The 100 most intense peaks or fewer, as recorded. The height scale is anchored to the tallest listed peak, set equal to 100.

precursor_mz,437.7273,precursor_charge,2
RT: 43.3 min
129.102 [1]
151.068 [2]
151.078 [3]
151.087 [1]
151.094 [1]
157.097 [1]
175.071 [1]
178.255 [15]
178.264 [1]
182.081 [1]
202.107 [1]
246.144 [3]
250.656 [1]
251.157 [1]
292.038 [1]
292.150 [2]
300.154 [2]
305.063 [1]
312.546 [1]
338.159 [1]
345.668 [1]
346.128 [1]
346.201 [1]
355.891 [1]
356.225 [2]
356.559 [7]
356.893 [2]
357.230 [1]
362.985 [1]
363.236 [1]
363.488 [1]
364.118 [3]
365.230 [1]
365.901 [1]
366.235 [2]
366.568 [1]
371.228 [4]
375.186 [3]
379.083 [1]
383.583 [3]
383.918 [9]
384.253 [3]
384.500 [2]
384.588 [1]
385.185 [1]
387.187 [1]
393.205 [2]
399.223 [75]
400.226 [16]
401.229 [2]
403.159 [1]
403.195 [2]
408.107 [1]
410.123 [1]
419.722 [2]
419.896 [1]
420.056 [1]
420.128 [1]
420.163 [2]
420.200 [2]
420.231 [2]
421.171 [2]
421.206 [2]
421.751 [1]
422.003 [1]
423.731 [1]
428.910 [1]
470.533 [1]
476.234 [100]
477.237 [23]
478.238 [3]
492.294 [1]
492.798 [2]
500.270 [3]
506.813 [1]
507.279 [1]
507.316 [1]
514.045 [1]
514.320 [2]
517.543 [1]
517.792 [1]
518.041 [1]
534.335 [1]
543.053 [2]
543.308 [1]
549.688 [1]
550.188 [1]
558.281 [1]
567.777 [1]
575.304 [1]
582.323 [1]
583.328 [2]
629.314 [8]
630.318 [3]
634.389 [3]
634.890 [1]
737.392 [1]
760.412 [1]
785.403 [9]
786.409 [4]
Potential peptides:
* GELVTEGVA - fairly confident, 90%
Modifications: none; Formula: C37H63N9O15; Error: -4.9 ppm; Matched intensity: 69%; Cleavages seen: 5 of 8; From protein: HLA class II histocompatibility antigen, DP alpha 1 chain (HLA-DPA1, P20036); Organism: Homo sapiens; Order not fixed by the main ion series: G1-L3, G7-V8
Ions assigned:
129.102: internal GV-CO
157.097: internal GV
246.144: y3
300.154: b3
371.228: a4
375.186: y4
387.187: internal VTEG
399.223: b4
400.226: b4 iso1
401.229: b4 iso2
476.234: y5
477.237: y5 iso1
478.238: y5 iso2
500.270: b5
575.304: y6
629.314: b6
630.318: b6 iso1
785.403: b8
786.409: b8 iso1

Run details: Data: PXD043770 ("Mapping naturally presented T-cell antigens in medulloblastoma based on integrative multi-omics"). Organism(s): Homo sapiens. Sample conditions: material: brain tumor tissue; clinical group: medulloblastoma; extract: HLA class I immunoprecipitation (W6/32). The workflow contained no protease digestion step. For these measurements the instrument was Orbitrap Fusion Lumos and fragmentation was done by CID.